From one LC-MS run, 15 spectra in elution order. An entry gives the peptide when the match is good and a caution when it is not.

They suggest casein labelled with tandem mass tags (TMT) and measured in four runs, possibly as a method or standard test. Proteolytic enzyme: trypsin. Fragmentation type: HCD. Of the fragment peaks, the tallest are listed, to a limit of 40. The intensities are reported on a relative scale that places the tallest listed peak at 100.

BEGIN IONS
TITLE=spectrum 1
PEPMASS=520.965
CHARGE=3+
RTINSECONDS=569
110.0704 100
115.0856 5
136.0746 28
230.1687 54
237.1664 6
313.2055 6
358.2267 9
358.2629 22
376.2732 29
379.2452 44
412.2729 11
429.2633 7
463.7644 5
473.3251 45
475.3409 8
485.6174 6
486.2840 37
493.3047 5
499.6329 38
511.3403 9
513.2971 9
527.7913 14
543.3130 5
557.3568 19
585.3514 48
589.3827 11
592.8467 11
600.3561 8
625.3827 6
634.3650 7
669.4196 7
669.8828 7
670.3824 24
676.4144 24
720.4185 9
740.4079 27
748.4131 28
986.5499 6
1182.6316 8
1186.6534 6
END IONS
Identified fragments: y1 +K(+229.16) at 376.2732, y2 +V at 475.3409, y3 +N at 589.3827, y4 +S at 676.4144, b1 +(+229.16)-Q at 358.2267, b2 +A at 429.2633, b3 +G at 486.2840, b4 +V at 585.3514, b5 +Y at 748.4131, y1-H2O at 358.2629, a4 at 557.3568, a5 at 720.4185, immonium H at 110.0704, immonium Y at 136.0746, intact tag at 230.1687
Possible peptides:
1. (+229.16)-QAGVYHSNVK(+229.16) | 0.99
Formula: C64[13C]8H115N17[15N]2O19
Cleavages seen: 9 of 9

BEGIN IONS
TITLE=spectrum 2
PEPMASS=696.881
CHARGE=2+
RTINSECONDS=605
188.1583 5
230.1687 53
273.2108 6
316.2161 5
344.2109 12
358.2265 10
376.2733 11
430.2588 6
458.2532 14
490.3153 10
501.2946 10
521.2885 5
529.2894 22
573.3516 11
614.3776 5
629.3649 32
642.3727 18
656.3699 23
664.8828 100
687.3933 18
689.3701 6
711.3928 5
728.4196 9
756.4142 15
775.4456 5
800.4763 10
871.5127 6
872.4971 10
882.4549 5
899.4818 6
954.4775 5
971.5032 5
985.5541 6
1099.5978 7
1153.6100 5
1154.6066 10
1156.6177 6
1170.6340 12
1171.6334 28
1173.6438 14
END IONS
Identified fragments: y1 +K(+229.16) at 376.2733, y2 +N at 490.3153, b1 +(+229.16)-N at 344.2109, b2 +N at 458.2532, b3 +A at 529.2894, b4 +L at 642.3727, b5 +N at 756.4142, y3-CH4SO at 573.3516, y4-CH4SO at 687.3933, y5-CH4SO at 800.4763, y6-CH4SO at 871.5127, y7-CH4SO at 985.5541, a1 at 316.2161, a2 at 430.2588, a3 at 501.2946, a4 at 614.3776, a5 at 728.4196, parent-CH4SO 2+ at 664.8828, intact tag at 230.1687
Possible peptides:
1. (+229.16)-NNALNM(+15.99)NK(+229.16) | 0.50
2. (+229.16)-NNAINM(+15.99)NK(+229.16) | 0.50
The sequence fits with Ile and with Leu.

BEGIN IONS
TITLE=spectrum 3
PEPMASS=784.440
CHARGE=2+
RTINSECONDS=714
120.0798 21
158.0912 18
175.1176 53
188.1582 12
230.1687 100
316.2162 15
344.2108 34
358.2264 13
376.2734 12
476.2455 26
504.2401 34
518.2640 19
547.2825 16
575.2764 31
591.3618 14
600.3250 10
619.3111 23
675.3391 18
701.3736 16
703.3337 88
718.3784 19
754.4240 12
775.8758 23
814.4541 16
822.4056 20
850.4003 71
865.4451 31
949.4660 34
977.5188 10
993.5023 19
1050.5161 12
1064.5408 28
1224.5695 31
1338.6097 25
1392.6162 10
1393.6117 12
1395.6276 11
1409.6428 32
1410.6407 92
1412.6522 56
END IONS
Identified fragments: y1 +K(+229.16) at 376.2734, y3 +SQ at 591.3618, y4 +Y at 754.4240, b1 +(+229.16)-Q at 358.2264, b3 +NQ at 600.3250, b4 +T at 701.3736, b5 +L at 814.4541, b6 +Y at 977.5188, b7 +S at 1064.5408, intact tag at 230.1687
Possible peptides:
1. (+229.16)-QNQTLYSQK(+229.16) | 0.90
Formula: C63[13C]8H116N16[15N]2O21
Cleavages seen: 7 of 8
Probably co-isolated: (+229.16)-NC(+57.02)AQFVTGSQAR (2+, m/z 784.39): y1 at 175.1176, b2 at 504.2401, y5 at 518.2640, b3 at 575.2764, y6 at 619.3111, b4 at 703.3337, y7 at 718.3784, b5 at 850.4003, y8 at 865.4451, b6 at 949.4660, y9 at 993.5023, b7 at 1050.5161, y11 at 1224.5695

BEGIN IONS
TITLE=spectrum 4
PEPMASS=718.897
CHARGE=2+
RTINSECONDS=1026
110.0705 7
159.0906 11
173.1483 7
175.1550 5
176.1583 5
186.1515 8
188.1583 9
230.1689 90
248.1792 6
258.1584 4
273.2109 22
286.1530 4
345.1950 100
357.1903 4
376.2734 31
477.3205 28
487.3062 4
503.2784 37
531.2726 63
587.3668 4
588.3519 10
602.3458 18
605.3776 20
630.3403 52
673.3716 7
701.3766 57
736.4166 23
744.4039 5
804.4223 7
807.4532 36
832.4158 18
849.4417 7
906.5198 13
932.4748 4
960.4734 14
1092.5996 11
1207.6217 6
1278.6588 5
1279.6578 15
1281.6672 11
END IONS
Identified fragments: y1 +K(+229.16) at 376.2734, y2 +T at 477.3205, y3 +Q at 605.3776, y4 +M at 736.4166, y5 +A at 807.4532, y6 +V at 906.5198, y7 +W at 1092.5996, b1 +(+229.16)-D at 345.1950, b2 +W at 531.2726, b3 +V at 630.3403, b4 +A at 701.3766, b5 +M at 832.4158, b6 +Q at 960.4734, y3-H2O at 587.3668, y3-NH3 at 588.3519, a2 at 503.2784, a3 at 602.3458, a5 at 804.4223, a6 at 932.4748, internal WV-CO at 258.1584, internal WV at 286.1530, internal WVA at 357.1903, immonium W at 159.0906, intact tag at 230.1689
Possible peptides:
1. (+229.16)-DWVAMQTK(+229.16) | 0.99
Formula: C59[13C]8H107N13[15N]2O17S
Cleavages seen: 7 of 7

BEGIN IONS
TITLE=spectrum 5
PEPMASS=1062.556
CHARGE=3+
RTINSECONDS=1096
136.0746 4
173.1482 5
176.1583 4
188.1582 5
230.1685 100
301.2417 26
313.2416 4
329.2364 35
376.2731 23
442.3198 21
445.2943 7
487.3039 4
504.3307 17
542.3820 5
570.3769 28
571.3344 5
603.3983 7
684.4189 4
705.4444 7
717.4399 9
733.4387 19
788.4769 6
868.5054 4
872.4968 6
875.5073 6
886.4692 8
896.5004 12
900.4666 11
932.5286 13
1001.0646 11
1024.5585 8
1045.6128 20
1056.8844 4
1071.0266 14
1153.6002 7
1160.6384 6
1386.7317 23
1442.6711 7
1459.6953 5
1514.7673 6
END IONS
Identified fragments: y1 +K(+229.16) at 376.2731, y2 +Q at 504.3307, y3 +V at 603.3983, y4 +N at 717.4399, y5 +A at 788.4769, y6 +S at 875.5073, y7 +G at 932.5286, y8 +L at 1045.6128, y9 +D at 1160.6384, y11 +PE at 1386.7317, y12 2+ +K(+229.16) at 872.4968, b1 +(+229.16)-V at 329.2364, b2 +L at 442.3198, b3 +Q at 570.3769, b4 +Y at 733.4387, b5 +Y at 896.5004, b6 +Q at 1024.5585, b7 +E at 1153.6002, b9 +C(+57.02)E at 1442.6711, b10 2+ +K(+229.16) at 900.4666, b13 2+ +PED at 1071.0266, y2-NH3 at 487.3039, a1 at 301.2417, a3 at 542.3820, a4 at 705.4444, a5 at 868.5054, parent-NH3 3+ at 1056.8844, immonium Y at 136.0746, intact tag at 230.1685
Possible peptides:
1. (+229.16)-VLQYYQEC(+57.02)EK(+229.16)PEDLGSANVQK(+229.16) | 0.99
Formula: C132[13C]12H228N31[15N]3O44S
Cleavages seen: 18 of 20

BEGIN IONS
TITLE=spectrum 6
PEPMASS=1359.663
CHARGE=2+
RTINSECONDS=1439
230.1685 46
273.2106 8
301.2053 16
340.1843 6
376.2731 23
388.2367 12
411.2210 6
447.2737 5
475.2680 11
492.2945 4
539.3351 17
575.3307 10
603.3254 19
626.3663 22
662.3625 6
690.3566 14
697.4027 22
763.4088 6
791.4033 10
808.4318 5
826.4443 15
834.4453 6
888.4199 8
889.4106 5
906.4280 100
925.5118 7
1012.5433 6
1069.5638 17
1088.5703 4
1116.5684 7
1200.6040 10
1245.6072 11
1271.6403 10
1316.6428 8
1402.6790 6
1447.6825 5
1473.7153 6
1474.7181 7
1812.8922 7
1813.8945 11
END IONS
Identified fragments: y1 +K(+229.16) at 376.2731, y2 +Y at 539.3351, y3 +S at 626.3663, y4 +A at 697.4027, y5 +E at 826.4443, y6 +V at 925.5118, y7 +S at 1012.5433, y8 +G at 1069.5638, y9 +M at 1200.6040, y10 +A at 1271.6403, y11 +M at 1402.6790, y12 +A at 1473.7153, y15 +PLE at 1812.8922, b1 +(+229.16)-A at 301.2053, b2 +S at 388.2367, b3 +S at 475.2680, b4 +Q at 603.3254, b5 +S at 690.3566, b6 +T at 791.4033, b7 +D at 906.4280, b9 +PL at 1116.5684, b10 +E at 1245.6072, b11 +A at 1316.6428, b12 +M at 1447.6825, y5-H2O at 808.4318, b7-H2O at 888.4199, b7-NH3 at 889.4106, a1 at 273.2106, a3 at 447.2737, a4 at 575.3307, a5 at 662.3625, a6 at 763.4088, a9 at 1088.5703, internal PLE at 340.1843, internal PLEA at 411.2210, intact tag at 230.1685, y12 isotope at 1474.7181, y15 isotope at 1813.8945
Possible peptides:
1. (+229.16)-ASSQSTDPLEAMAMGSVEASYK(+229.16) | 0.99
Formula: C109[13C]8H190N26[15N]2O41S2
Cleavages seen: 20 of 21

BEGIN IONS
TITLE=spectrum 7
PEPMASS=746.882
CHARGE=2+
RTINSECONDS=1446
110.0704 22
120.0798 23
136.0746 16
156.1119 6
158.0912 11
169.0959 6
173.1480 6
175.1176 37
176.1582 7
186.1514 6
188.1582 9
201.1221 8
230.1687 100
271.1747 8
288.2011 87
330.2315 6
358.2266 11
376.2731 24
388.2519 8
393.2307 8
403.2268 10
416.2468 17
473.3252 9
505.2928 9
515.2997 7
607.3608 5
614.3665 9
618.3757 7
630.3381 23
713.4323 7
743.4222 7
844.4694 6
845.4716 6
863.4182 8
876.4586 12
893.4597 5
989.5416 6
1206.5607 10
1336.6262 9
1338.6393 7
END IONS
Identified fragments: y1 +R at 175.1176, y2 +I at 288.2011, y3 +D at 403.2268, y7 at 863.4182, b1 +(+229.16)-W at 416.2468, b3 +VD at 630.3381, b4 +L at 743.4222, b5 +T at 844.4694, y1-NH3 at 158.0912, y2-NH3 at 271.1747, a1 at 388.2519, intact tag at 230.1687, b5 isotope at 845.4716
Possible peptides:
1. (+229.16)-WVDLTMDDIR | 0.99
Formula: C63[13C]4H106N15[15N]O20S
Cleavages seen: 7 of 9

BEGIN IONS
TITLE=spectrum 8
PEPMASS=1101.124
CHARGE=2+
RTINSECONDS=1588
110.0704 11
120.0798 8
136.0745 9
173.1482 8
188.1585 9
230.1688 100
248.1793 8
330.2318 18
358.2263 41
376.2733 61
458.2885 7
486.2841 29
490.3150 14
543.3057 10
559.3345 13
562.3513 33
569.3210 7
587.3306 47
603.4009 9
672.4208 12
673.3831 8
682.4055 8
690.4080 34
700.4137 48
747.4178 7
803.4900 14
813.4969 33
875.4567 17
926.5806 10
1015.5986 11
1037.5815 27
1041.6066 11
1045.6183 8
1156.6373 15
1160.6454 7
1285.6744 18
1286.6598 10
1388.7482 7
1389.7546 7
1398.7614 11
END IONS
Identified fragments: y1 +K(+229.16) at 376.2733, y2 +W at 562.3513, y3 +Q at 690.4080, y4 +I at 803.4900, y6 +EL at 1045.6183, y7 +D at 1160.6454, y9 +LD at 1388.7482, b1 +(+229.16)-Q at 358.2263, b2 +Q at 486.2841, b3 +T at 587.3306, b4 +I at 700.4137, b5 +I at 813.4969, b6 +L at 926.5806, b7 +D at 1041.6066, b8 +D at 1156.6373, b9 +E at 1285.6744, b10 +L at 1398.7614, y3-NH3 at 673.3831, b3-H2O at 569.3210, b4-H2O at 682.4055, a1 at 330.2318, a2 at 458.2885, a3 at 559.3345, a4 at 672.4208, intact tag at 230.1688, y9 isotope at 1389.7546
Possible peptides:
1. (+229.16)-QQTIILDDELIQWK(+229.16) | 0.99
Formula: C95[13C]8H167N21[15N]2O29
Cleavages seen: 13 of 13

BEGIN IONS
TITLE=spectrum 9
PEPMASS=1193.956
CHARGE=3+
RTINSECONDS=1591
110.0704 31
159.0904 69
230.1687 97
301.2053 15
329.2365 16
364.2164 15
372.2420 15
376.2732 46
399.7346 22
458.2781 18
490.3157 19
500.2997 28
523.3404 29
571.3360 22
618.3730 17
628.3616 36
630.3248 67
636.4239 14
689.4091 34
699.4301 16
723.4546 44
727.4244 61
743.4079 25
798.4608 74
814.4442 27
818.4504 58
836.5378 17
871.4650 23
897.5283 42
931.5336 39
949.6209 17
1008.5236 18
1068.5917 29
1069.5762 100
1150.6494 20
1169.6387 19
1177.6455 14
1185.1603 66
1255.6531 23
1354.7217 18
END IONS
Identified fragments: y1 +K(+229.16) at 376.2732, y2 +N at 490.3157, y3 +Q at 618.3730, y4 +A at 689.4091, y5 +E at 818.4504, y6 +I at 931.5336, y7 +H at 1068.5917, y8 +T at 1169.6387, b1 +(+229.16)-A at 301.2053, b2 +A at 372.2420, b3 +Q at 500.2997, b4 +A at 571.3360, b5 +G at 628.3616, b6 +V at 727.4244, b7 +A at 798.4608, b8 +V at 897.5283, b10 +GD at 1069.5762, b11 +W at 1255.6531, b12 +V at 1354.7217, a6 at 699.4301, immonium H at 110.0704, immonium W at 159.0904, intact tag at 230.1687
Possible peptides:
1. (+229.16)-AAQAGVAVGDWVLSIDGENAGSLTHIEAQNK(+229.16) | 0.99
Formula: C150[13C]8H253N41[15N]2O51
Cleavages seen: 19 of 30

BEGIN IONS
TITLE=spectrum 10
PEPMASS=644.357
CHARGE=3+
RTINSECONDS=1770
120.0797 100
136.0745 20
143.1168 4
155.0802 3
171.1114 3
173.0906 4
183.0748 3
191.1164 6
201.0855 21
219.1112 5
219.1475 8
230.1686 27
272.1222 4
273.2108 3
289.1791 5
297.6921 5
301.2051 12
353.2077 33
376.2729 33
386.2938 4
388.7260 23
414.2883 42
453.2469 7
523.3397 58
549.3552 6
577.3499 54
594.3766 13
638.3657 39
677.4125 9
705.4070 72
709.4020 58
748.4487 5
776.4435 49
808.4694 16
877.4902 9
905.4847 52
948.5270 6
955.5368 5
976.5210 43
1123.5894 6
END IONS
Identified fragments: y1 +K(+229.16) at 376.2729, y2 +F at 523.3397, y3 +D at 638.3657, y4 +A at 709.4020, y5 +V at 808.4694, y6 +F at 955.5368, b1 +(+229.16)-A at 301.2051, b2 +L at 414.2883, b3 +Y at 577.3499, b4 +Q at 705.4070, b5 +A at 776.4435, b6 +E at 905.4847, b7 +A at 976.5210, b8 +F at 1123.5894, a1 at 273.2108, a2 at 386.2938, a3 at 549.3552, a4 at 677.4125, a5 at 748.4487, a6 at 877.4902, a7 at 948.5270, internal VA-CO at 143.1168, internal VA at 171.1114, internal AE-CO at 173.0906, internal AE-H2O at 183.0748, internal AF-CO at 191.1164, internal AE at 201.0855, internal AF at 219.1112, internal AEA at 272.1222, immonium F at 120.0797, immonium Y at 136.0745, intact tag at 230.1686
Possible peptides:
1. (+229.16)-ALYQAEAFVADFK(+229.16) | 0.99
Formula: C86[13C]8H141N17[15N]2O24
Cleavages seen: 12 of 12

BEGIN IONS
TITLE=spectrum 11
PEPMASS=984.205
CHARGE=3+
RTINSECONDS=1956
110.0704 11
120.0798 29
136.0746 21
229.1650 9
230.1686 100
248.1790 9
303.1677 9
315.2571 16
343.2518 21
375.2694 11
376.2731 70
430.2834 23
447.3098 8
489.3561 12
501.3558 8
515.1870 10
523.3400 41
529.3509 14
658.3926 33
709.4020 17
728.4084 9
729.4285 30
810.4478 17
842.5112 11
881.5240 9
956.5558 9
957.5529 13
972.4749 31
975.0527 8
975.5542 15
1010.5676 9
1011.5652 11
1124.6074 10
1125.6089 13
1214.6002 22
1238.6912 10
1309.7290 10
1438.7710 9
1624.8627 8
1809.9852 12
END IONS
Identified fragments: y1 +K(+229.16) at 376.2731, y2 +L at 489.3561, y6 at 881.5240, b6 at 728.4084, b8 +ED at 972.4749, b10 +LE at 1214.6002, y3-NH3 at 529.3509, y7-NH3 at 1011.5652, immonium F at 120.0798, intact tag at 230.1686
Possible peptides:
1. (+229.16)-GIEAGAEDLEILPNGLTFFSTGLK(+229.16) | 0.90
Formula: C129[13C]8H218N28[15N]2O41
Cleavages seen: 6 of 23

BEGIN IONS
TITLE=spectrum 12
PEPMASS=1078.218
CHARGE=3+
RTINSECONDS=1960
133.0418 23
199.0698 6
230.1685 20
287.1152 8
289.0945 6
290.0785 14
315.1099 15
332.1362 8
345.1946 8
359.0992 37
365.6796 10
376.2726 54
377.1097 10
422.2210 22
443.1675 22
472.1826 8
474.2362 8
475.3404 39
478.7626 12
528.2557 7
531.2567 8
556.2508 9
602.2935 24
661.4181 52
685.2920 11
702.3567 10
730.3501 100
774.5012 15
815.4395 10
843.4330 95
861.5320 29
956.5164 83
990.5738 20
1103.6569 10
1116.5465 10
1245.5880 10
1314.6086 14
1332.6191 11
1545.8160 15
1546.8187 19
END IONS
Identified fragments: y1 +K(+229.16) at 376.2726, y2 +V at 475.3404, y3 +W at 661.4181, y4 +L at 774.5012, y5 +S at 861.5320, y6 +E at 990.5738, y7 +L at 1103.6569, y11 at 1545.8160, b1 +(+229.16)-D at 345.1946, b2 +E at 474.2362, b3 +G at 531.2567, b4 +A at 602.2935, b5 +Q at 730.3501, b6 +L at 843.4330, b7 +L at 956.5164, b8 +C(+57.02) at 1116.5465, b9 +E at 1245.5880, b10 +S at 1332.6191, b10-H2O at 1314.6086, a5 at 702.3567, a6 at 815.4395, internal C(+57.02)Q at 289.0945, internal C(+57.02)E at 290.0785, internal PGC(+57.02) at 315.1099, internal C(+57.02)ES-H2O at 359.0992, internal C(+57.02)ES at 377.1097, internal PGC(+57.02)Q at 443.1675, internal PGC(+57.02)QL at 556.2508, internal PGC(+57.02)QLE at 685.2920, immonium C(cam) at 133.0418, intact tag at 230.1685, y11 isotope at 1546.8187
Possible peptides:
1. (+229.16)-DEGAQLLC(+57.02)ESLLEPGC(+57.02)QLESLWVK(+229.16) | 0.99
Formula: C136[13C]8H232N32[15N]2O45S2
Cleavages seen: 18 of 23

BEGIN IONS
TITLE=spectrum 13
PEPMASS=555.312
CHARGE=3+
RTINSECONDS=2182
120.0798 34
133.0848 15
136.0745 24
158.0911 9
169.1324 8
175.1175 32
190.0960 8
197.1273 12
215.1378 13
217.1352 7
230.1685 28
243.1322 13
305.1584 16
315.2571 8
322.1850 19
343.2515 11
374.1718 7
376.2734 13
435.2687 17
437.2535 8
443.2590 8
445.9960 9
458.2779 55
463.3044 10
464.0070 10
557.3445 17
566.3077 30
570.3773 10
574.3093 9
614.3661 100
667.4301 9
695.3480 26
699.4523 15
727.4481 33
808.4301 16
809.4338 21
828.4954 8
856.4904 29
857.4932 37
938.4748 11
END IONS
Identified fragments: y1 +R at 175.1175, y2 +F at 322.1850, y3 +L at 435.2687, y4 +M at 566.3077, y5 +E at 695.3480, y6 +L at 808.4301, b1 +(+229.16)-L at 343.2515, b2 +D at 458.2779, b3 +V at 557.3445, b4 +G at 614.3661, b5 +L at 727.4481, b6 +E at 856.4904, y1-NH3 at 158.0911, y2-NH3 at 305.1584, a1 at 315.2571, a5 at 699.4523, a6 at 828.4954, internal LE-CO at 215.1378, internal LE at 243.1322, internal LEM at 374.1718, immonium F at 120.0798, intact tag at 230.1685
Possible peptides:
1. (+229.16)-LDVGLELEMLFR | 0.99
Formula: C73[13C]4H127N16[15N]O21S
Cleavages seen: 11 of 11

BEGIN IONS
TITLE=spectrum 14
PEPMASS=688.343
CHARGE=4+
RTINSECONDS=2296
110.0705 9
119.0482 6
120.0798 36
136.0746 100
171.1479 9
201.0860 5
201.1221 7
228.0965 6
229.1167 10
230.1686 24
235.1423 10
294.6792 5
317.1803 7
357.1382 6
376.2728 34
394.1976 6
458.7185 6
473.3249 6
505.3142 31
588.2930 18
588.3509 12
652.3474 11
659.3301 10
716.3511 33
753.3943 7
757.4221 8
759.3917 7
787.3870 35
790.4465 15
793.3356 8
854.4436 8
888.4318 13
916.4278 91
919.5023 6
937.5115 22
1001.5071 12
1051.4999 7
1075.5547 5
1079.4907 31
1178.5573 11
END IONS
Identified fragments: y1 +K(+229.16) at 376.2728, y5 at 790.4465, b3 +(+229.16)-END at 588.2930, b4 +Q at 716.3511, b5 +A at 787.3870, b6 +T at 888.4318, b7 +Y at 1051.4999, a5 at 759.3917, immonium F at 120.0798, immonium Y at 136.0746
Possible peptides:
1. (+229.16)-ENDQATYFSSVFLQTPEGMK(+229.16) | 0.90
Formula: C117[13C]8H190N26[15N]2O39S
Cleavages seen: 7 of 19

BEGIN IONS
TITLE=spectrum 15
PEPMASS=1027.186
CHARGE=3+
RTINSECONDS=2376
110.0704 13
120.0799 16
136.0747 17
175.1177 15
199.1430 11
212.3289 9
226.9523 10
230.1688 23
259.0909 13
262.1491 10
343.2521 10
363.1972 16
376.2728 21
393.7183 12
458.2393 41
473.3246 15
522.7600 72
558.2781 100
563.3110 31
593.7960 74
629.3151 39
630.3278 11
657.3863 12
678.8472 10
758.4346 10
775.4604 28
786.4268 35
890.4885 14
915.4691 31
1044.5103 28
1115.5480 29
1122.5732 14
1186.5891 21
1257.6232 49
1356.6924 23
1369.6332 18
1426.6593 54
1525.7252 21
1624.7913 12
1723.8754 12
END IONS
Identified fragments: y1 +R at 175.1177, y2 +S at 262.1491, y3 +T at 363.1972, y5 +SL at 563.3110, y7 +LV at 775.4604, y8 +D at 890.4885, y10 +MT at 1122.5732, y12 +SC(+57.02) at 1369.6332, y13 +G at 1426.6593, y14 +V at 1525.7252, y15 +V at 1624.7913, y16 +V at 1723.8754, b1 +(+229.16)-L at 343.2521, b3 +WQ at 657.3863, b4 +E at 786.4268, b5 +E at 915.4691, b6 +E at 1044.5103, b7 +A at 1115.5480, b8 +A at 1186.5891, b9 +A at 1257.6232, b10 +V at 1356.6924, y7-NH3 at 758.4346, internal VV at 199.1430, internal EE at 259.0909, intact tag at 230.1688
Possible peptides:
1. (+229.16)-LWQEEEAAAVVVVGSC(+57.02)MTDLVSLTSR | 0.99
Formula: C130[13C]4H220N33[15N]O44S2
Cleavages seen: 20 of 25